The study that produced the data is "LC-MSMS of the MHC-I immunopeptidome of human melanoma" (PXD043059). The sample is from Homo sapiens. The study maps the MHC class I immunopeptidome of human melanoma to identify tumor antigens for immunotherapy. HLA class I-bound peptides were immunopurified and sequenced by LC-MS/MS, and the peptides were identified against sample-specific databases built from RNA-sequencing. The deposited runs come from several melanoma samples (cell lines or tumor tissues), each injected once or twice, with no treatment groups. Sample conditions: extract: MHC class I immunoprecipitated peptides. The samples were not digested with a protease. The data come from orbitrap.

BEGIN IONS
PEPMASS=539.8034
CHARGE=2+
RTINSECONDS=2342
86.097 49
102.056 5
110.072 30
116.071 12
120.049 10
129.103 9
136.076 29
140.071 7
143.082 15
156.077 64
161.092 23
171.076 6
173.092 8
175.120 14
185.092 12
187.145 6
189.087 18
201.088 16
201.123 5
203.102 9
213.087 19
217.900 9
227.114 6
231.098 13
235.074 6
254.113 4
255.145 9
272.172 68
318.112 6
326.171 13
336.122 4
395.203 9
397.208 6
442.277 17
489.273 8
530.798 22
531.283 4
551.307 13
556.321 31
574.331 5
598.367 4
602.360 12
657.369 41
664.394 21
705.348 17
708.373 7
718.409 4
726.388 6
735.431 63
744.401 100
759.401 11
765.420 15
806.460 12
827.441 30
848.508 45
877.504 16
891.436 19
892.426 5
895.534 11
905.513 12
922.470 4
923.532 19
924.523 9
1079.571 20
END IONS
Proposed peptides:
1. ETIAIRPAAH (confidence 99%)
Mods: none
Elemental formula: C47H79N15O14
Calculated mass: 1077.5931 Da
Mass error: -0.8 ppm
Share of listed intensity explained: 39%
Bonds covered: 7 of 9
Protein: Formin-1 (FMN1, Q68DA7)
Protein positions: 352-361
Precursor neutral mass: 1077.592 Da
Interpreted peaks: immonium L/I = 86.10, a1 = 102.06, immonium H = 110.07, y1 = 156.08, a2 = 203.10, b2-H2O = 213.09, y2 = 227.11, b2 = 231.10, b3-H2O = 326.17, y4 = 395.20, b4-H2O = 397.21, parent-H2O 2+ = 530.80, parent-NH3 2+ = 531.28, y5 = 551.31, y6 = 664.39, y7-NH3 = 718.41, y7 = 735.43, y8 = 848.51, a9 = 895.53, b9-H2O = 905.51, b9 = 923.53